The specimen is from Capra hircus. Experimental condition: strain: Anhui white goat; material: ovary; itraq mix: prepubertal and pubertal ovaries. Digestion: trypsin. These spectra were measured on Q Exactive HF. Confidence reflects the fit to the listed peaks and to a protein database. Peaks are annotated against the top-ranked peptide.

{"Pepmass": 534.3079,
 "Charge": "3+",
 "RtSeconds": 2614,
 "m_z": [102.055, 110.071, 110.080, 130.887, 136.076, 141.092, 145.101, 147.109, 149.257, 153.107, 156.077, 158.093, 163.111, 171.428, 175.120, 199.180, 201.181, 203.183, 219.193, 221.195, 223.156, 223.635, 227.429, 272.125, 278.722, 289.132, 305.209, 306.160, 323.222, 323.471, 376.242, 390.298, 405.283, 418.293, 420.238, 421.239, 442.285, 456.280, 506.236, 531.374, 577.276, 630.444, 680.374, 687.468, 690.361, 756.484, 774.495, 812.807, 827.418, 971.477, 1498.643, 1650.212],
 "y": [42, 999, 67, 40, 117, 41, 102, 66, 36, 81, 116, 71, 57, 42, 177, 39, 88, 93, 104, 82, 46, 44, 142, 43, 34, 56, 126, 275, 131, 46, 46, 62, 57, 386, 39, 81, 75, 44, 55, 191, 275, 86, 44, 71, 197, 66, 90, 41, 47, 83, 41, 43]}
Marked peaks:
y1 +R 175.120
y2 +M 306.160
y4 +AE 506.236
y5 +A 577.276
y6 +I 690.361
y7 +H 827.418
y9 +GS 971.477
b1 +[iTRAQ8plex]-L 418.293
b2 +L 531.374
b3 +V 630.444
b4 +G 687.468
b5 +S 774.495
b6^2 +H 456.280
y1-NH3 158.093
y2-NH3 289.132
b5-H2O 756.484
a1 390.298
internal AAE 272.125
imm E 102.055
imm H 110.071
cleaved tag 305.209
Best match: [iTRAQ8plex]-LLVGSHIAAEMR
Reliability: confident, 99%
Competing matches: -
Modified residues: an iTRAQ 8-plex tag on the N-terminus; Elemental formula: C63[13C]7H121N20[15N]O19S; Precursor error: -3.4 ppm; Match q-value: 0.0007; Order not shown by the fragments: A9-E10